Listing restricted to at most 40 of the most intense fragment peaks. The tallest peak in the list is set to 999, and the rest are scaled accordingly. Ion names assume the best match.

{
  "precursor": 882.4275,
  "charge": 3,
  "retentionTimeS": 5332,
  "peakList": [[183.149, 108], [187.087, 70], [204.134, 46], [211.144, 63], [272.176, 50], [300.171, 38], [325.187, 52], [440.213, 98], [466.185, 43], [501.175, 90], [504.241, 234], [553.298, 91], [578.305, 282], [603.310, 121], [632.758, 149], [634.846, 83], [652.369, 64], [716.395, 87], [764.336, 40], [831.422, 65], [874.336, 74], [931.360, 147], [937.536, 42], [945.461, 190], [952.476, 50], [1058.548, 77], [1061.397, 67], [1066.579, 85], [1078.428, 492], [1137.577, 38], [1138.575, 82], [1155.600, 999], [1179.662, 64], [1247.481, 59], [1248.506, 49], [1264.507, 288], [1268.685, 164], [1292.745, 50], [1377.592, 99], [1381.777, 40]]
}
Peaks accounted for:
204.134 y2
504.241 y5
603.310 y6
716.395 y7
831.422 y8
945.461 y9
1058.548 y10
1155.600 y11
578.305 y11^2+
1268.685 y12
634.846 y12^2+
1381.777 y13
1137.577 y20^2+
501.175 b4
874.336 b7
931.360 b8
1078.428 b9
1264.507 b10
1377.592 b11
1138.575 y11-NH3
1061.397 b9-NH3
1247.481 b10-NH3
183.149 int(LP-CO)
211.144 int(LP)
272.176 int(WI-CO)
300.171 int(WI)
325.187 int(PIN)
440.213 int(PIND)
553.298 int(PINDL)
652.369 int(PINDLV)
764.336 int(PFEGFW)
Best match: C[+57.0215]PNEPFEGFWILPINDLVGNEGK, 99%
Mods: carbamidomethylation on C1
Calculated mass: 2644.2632 Da
Error: -0.9 ppm
Intensity explained: 88%
Bonds covered: 15 of 22
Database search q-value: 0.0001
From protein: NodB homology domain-containing protein (PSYICH_LOCUS761, A0A9P0G6C4)
Location: 213-235
Organism: Psylliodes chrysocephalus
Stretches of unproven order: C1-N3, P5-E7, G19-E21, G22-K23

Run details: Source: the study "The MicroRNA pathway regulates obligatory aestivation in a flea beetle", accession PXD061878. organism=Psylliodes chrysocephalus. Proteolysis: trypsin. Measured on Q Exactive (HCD).